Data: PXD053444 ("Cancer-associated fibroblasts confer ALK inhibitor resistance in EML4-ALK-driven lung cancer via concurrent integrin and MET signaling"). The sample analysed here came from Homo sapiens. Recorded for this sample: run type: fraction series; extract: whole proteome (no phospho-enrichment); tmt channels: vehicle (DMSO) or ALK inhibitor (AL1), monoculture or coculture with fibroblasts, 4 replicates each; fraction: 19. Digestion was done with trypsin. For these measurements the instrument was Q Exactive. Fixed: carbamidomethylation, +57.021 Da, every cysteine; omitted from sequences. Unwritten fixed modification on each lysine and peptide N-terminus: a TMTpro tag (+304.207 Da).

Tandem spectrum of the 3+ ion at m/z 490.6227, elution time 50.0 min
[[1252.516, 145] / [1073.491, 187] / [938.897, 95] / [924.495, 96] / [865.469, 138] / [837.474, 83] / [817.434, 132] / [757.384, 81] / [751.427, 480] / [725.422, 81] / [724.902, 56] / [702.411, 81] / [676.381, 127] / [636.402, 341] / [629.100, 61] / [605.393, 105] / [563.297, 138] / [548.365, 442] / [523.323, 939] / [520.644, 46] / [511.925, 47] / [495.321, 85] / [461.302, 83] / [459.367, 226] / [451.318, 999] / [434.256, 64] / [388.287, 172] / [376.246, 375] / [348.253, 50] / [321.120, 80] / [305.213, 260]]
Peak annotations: 451.318: y1+; 548.365: y2+; 605.393: y3+; 376.246: b1+; 523.323: b2+; 636.402: b3+; 751.427: b4+; 865.469: b5+; 702.411: y4-NH3+; 817.434: y5-NH3+; 348.253: a1+; 495.321: a2+; 837.474: a5+; 305.213: whole tag
Proposed sequence: AFLDNGPK
Probability correct: 99%
Competing matches: none
Modifications: only the fixed ones | Chemical formula: C55[13C]14H110N12[15N]4O18 | Error: -4.9 ppm | Share of listed intensity explained: 72% | Bonds covered: 7 of 7 | Protein match: Eukaryotic translation initiation factor 4 gamma 2 (EIF4G2, P78344) | Residues: 314-321 | Measured neutral mass: 1468.846 Da | Order not shown by the fragments: none